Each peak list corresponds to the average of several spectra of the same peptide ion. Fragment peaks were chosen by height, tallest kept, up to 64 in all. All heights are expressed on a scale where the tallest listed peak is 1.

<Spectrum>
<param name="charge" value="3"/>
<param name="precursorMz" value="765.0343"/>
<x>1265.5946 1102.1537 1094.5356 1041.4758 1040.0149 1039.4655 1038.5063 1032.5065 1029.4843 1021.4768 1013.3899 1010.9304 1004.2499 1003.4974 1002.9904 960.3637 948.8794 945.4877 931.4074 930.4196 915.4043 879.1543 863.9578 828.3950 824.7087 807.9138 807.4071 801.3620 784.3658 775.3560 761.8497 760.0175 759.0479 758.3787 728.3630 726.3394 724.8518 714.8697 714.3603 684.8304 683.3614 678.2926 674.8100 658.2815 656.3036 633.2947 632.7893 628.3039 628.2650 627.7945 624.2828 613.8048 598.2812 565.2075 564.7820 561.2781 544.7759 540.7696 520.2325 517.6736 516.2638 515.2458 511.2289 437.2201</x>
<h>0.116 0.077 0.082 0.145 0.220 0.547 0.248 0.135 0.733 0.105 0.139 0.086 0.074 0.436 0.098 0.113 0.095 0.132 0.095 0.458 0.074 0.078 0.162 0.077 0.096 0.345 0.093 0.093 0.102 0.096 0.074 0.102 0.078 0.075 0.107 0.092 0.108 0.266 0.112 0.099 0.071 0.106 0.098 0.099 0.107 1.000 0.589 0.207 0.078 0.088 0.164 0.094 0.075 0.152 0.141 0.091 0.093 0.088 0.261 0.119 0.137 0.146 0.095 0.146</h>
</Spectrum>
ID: PRPTEFSDVPGAPDTAGYYPR [highly likely, 90%]
Modifications: none | Molecular formula: C103H149N27O33 | Bond coverage: 6 of 20 | Order not fixed by the main ion series: P1-F6, S7-D8, P10-A12, P13-T15, A16-G17, Y18-R21
Assigned peaks: b9 at 1029.4843; y12^2+ at 632.7893; y9 at 1039.4655; b8 at 930.4196; y9^2+ at 520.2325; y12-17^2+ at 624.2828; b9^2+ at 515.2458; b14-18^2+ at 724.8518; b6 at 728.3630; y9-18 at 1021.4768; b15^2+ at 784.3658; b15-18^2+ at 775.3560; y9-18^2+ at 511.2289; b8 13C at 931.4074; y6 at 726.3394; b12^2+ at 627.7945; y4 at 598.2812

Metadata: The sample was taken from Zea mays. Fragmented using CID.